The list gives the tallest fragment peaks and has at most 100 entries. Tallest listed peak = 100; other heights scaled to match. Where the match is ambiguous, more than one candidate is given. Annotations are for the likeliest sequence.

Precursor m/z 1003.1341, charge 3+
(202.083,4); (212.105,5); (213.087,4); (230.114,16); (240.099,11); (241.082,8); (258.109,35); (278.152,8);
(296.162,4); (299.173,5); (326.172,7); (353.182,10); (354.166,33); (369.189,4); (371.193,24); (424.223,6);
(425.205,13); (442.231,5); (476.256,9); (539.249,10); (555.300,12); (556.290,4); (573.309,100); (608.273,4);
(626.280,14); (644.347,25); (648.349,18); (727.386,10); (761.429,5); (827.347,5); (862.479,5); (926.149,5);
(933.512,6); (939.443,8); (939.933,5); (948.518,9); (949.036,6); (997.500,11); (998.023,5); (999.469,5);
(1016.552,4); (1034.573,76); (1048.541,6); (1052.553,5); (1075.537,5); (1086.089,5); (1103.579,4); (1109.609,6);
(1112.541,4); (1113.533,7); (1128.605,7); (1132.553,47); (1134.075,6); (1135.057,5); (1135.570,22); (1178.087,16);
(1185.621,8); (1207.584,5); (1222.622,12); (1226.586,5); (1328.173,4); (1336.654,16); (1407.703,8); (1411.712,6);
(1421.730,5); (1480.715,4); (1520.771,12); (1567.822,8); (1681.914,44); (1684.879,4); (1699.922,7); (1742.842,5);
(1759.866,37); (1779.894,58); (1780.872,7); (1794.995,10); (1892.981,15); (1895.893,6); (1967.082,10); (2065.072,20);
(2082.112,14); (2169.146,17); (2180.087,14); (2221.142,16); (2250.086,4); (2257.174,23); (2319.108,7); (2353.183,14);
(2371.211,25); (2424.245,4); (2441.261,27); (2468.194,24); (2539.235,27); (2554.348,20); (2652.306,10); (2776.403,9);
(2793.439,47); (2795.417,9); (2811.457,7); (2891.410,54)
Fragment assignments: 202.083 [NS internal], 213.087 [PD internal], 230.114 [a2], 240.099 [b2-H2O], 241.082 [b2-NH3], 258.109 [b2], 278.152 [y2], 296.162 [PPT internal], 299.173 [LAN internal], 326.172 [LPD internal], 353.182 [b3-H2O], 354.166 [b3-NH3], 369.189 [PDR internal], 371.193 [b3], 424.223 [b4-H2O], 425.205 [b4-NH3], 442.231 [b4], 476.256 [y4], 539.249 [b5-NH3], 555.300 [y5-H2O], 573.309 [y5], 626.280 [b6-NH3], 644.347 [y6], 727.386 [y7-H3PO4], 939.443 [y16^2], 1034.573 [y10-H3PO4], 1132.553 [y10], 1134.075 [y21-H3PO4^2], 1411.712 [y13-H3PO4], 1480.715 [b14-H2O], 1567.822 [y14-H3PO4], 1779.894 [y16-H3PO4], 1892.981 [y17-H3PO4], 2065.072 [y19-H3PO4], 2180.087 [y20-H3PO4], 2468.194 [y23-H3PO4], 2539.235 [y24-H3PO4], 2652.306 [y25-H3PO4]
Candidates, best first:
1. QELANSSDATLPDRPLS[Phospho]PPLT[Phospho]APPTMK, probability 0.99
Elemental formula: C123H205N33O48P2S; Calculated monoisotopic mass: 3006.3811 Da; Precursor error: -0.2 ppm; Bond coverage: 9 of 26; Source protein: Rap1 GTPase-activating protein 2 (RAP1GAP2, Q684P5); Measured neutral mass: 3006.380 Da; Stretches of unproven order: Q1-E2, N5-L11, P12-S17, P18-T21, P24-T25, M26-K27

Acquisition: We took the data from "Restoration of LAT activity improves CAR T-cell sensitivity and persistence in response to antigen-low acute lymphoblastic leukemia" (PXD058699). Material from Homo sapiens was analysed. The protein sample was treated with trypsin for digestion. For these measurements the instrument was Q Exactive HF-X. Peaks come from MaxQuant's processed lists, in which most multiply charged fragments are given as 1+.